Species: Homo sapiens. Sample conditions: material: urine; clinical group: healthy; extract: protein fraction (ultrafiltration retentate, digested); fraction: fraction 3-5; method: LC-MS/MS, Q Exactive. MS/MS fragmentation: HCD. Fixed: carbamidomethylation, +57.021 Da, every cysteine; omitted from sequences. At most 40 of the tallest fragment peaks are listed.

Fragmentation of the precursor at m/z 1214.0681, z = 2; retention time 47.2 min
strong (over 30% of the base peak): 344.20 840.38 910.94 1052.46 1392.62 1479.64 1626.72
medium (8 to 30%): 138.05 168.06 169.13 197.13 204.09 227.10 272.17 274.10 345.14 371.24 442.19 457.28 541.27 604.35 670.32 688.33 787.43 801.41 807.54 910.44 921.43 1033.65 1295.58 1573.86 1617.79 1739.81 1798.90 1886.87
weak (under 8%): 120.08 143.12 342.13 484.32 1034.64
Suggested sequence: TGDAPVFLFSPGWPDSYSNRVD (prob. 0.99)
Elemental formula: C111H155N27O35
Theoretical neutral mass: 2426.1179 Da
Error: +1.5 ppm
Matched intensity: 68%
Bond coverage: 11 of 21
Source protein: Cubilin (CUBN, O60494)
Organism: Homo sapiens
Fragment ions: 120.08 = imm(F), 169.13 = int. PV-CO, 197.13 = int. PV, 274.10 = b3, 344.20 = int. PVF, 345.14 = b4, 442.19 = b5, 457.28 = int. PVFL, 541.27 = b6, 604.35 = int. PVFLF, 670.32 = b7-H2O, 688.33 = b7, 801.41 = b8, 840.38 = y7, 1052.46 = y9, 1295.58 = y11, 1392.62 = y12, 1479.64 = y13, 1626.72 = y14, 1739.81 = y15, 1886.87 = y16